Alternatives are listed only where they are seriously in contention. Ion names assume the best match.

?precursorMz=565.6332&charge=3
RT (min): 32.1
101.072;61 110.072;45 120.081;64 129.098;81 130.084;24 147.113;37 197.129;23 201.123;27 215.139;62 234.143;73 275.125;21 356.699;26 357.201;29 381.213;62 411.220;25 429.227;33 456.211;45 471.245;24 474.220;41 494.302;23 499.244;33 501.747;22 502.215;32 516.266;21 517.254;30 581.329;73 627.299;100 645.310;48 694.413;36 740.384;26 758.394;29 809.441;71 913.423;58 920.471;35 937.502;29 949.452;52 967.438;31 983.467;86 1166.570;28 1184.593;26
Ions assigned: y1 +K 147.113, y2 +S 234.143, y3 +F 381.213, y4 +L 494.302, y5 +S 581.329, y6 +L 694.413, y7 +D 809.441, y8 +Q 937.502, b4 517.254, b5 +Q 645.310, b6 +L 758.394, y1-NH3 130.084, y8-NH3 920.471, b4-H2O 499.244, b5-H2O 627.299, b6-H2O 740.384, b8-H2O 983.467, a2 215.139, internal LS 201.123, internal HH 275.125, internal IHHQ 516.266, imm. Q 101.072, imm. H 110.072, imm. F 120.081
Putative IDs: {"EIHHQLQDLSLFSK": 0.99}
PTMs: none
Theoretical neutral mass: 1693.8788 Da
Mass error: -0.6 ppm
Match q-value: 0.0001
Order not fixed by the main ion series: E1-H4

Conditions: The protease here was trypsin.